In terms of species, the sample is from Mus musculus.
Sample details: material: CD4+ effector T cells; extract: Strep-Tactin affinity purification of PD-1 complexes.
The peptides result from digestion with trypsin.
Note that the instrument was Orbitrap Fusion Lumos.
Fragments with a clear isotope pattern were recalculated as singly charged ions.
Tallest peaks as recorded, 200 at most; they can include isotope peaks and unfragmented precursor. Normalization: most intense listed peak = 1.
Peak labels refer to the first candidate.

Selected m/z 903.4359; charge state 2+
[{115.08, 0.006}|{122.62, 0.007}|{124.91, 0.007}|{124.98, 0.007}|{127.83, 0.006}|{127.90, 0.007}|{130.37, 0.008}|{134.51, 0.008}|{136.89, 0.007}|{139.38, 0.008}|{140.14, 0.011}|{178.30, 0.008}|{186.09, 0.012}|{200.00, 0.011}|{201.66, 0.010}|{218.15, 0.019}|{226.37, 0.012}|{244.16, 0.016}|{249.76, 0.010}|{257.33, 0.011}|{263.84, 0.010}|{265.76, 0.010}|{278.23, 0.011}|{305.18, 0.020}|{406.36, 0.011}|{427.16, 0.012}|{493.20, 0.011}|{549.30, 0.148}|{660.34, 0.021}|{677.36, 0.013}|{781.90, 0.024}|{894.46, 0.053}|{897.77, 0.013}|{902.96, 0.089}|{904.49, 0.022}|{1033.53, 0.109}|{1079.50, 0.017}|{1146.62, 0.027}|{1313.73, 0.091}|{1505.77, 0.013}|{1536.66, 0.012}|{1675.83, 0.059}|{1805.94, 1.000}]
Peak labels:
- 218.15: y2 +AK
- 305.18: y3 +S
- 549.30: y5 +PF
- 677.36: y6 +Q
- 1033.53: y9 +ENI
- 1146.62: y10 +I
- 1505.77: y14
- 186.09: b2 +GQ
- 660.34: y6-NH3
- 427.16: b5-H2O
Candidates:
* GQDGSSQIENIQPFSAK - very strong
Modified residues: none | Elemental formula: C76H120N22O29 | Calculated mass: 1804.8592 Da | Mass error: -1.1 ppm | Share of listed intensity explained: 20% | Cleavages seen: 8 of 16 | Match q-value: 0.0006 | Measured neutral mass: 1804.857 Da | Order not fixed by the main ion series: G1-Q2, G4-Q7, E9-I11, P13-F14, A16-K17